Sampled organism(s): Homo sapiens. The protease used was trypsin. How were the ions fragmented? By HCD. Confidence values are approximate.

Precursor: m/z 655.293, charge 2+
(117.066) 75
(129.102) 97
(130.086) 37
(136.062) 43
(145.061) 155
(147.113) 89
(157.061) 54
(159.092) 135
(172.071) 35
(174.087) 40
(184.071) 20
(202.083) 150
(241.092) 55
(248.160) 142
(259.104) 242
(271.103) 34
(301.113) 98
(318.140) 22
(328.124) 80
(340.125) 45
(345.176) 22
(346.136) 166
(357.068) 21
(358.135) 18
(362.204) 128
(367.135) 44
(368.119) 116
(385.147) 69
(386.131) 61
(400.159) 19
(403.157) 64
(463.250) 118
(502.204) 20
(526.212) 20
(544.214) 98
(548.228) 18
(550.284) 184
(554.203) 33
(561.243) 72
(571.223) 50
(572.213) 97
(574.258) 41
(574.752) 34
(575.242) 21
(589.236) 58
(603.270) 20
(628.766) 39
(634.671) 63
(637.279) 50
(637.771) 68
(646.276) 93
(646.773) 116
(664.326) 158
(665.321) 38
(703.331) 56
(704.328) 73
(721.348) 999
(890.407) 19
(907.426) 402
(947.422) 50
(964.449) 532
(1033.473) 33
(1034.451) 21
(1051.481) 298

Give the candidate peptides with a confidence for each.
SGNSGWGNSTNTK
Estimated probability: 0.99

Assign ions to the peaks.
147.11 → y1
248.16 → y2
362.20 → y3
463.25 → y4
550.28 → y5
664.33 → y6
721.35 → y7
907.43 → y8
964.45 → y9
1051.48 → y10
145.06 → b2
259.10 → b3
346.14 → b4
403.16 → b5
589.24 → b6
129.10 → y1-H2O
130.09 → y1-NH3
345.18 → y3-NH3
703.33 → y7-H2O
704.33 → y7-NH3
890.41 → y8-NH3
947.42 → y9-NH3
1033.47 → y10-H2O
1034.45 → y10-NH3
574.26 → y11-H2O^2
574.75 → y11-NH3^2
241.09 → b3-H2O
328.12 → b4-H2O
385.15 → b5-H2O
386.13 → b5-NH3
571.22 → b6-H2O
572.21 → b6-NH3
117.07 → a2
318.14 → a4
561.24 → a6
646.77 → parent-NH3^2
172.07 → int GN
174.09 → int NS-CO
184.07 → int NS-H2O
202.08 → int NS
159.09 → imm. W